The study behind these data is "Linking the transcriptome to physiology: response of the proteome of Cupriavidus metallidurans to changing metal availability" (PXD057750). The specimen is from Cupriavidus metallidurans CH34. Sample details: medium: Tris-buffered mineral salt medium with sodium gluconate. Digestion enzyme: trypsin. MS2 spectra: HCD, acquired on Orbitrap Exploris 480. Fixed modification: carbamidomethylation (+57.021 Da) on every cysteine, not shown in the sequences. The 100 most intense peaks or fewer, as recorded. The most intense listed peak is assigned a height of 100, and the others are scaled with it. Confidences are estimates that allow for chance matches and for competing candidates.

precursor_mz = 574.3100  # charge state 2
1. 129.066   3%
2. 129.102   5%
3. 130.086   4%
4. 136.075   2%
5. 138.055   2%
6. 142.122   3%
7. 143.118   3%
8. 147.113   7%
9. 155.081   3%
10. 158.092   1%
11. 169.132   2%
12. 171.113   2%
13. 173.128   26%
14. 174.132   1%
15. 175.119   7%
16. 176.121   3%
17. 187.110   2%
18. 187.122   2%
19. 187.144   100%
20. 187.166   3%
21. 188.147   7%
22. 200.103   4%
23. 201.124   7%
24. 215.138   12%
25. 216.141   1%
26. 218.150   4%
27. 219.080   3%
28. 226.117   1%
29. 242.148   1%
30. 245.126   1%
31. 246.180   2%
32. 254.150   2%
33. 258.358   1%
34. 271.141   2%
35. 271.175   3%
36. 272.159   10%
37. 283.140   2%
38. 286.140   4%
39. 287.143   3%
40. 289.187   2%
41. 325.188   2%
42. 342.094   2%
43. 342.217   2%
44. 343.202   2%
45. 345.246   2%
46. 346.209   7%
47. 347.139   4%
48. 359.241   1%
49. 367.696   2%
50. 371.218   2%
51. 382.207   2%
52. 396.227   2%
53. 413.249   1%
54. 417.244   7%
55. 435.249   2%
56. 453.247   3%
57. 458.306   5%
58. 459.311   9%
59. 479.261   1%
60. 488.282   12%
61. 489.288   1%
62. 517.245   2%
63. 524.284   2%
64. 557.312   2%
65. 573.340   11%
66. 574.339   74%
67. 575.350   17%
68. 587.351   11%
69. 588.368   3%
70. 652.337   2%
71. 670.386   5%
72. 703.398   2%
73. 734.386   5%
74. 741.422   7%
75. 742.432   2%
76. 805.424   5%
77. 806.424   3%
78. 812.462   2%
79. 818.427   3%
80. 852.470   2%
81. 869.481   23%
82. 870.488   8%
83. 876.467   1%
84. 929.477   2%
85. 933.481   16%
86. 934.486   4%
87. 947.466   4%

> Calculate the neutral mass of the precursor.
(m/z − 1.00728) × 2 = 1146.605 Da.

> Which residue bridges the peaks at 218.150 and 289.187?
Observed difference: 71.037. Matching residue: alanine (A). Residue mass: 71.037.

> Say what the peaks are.
  129.066 internal GA
  129.102 y1-18
  130.086 y1-17
  143.118 internal IG-28
  147.113 y1
  171.113 internal IG
  187.144 a2
  188.147 a2+i
  200.103 internal GAA
  201.124 y2-17
  215.138 b2
  216.141 b2+i
  218.150 y2
  219.080 internal AM(ox)
  242.148 internal IGA
  254.150 b3-18
  271.141 internal AAGA
  271.175 y3-18
  272.159 b3
  289.187 y3
  325.188 b4-18
  343.202 b4
  346.209 y4
  347.139 internal GAAM(ox)
  367.696 y8(2+)
  396.227 b5-18
  417.244 y5
  488.282 y6
  489.288 y6+i
  587.351 y7
  670.386 y8-64
  734.386 y8
  741.422 y9-64
  742.432 y9-64+i
  805.424 y9
  806.424 y9+i
  812.462 y10-64
  869.481 y11-64
  870.488 y11-64+i
  876.467 y10
  933.481 y11
  934.486 y11+i

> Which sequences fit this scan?
* TIGAAM(ox)VAAGAAK: 99%

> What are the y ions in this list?
y1, y2, y3, y4, y5, y6, y7, y8, y9, y10 and y11.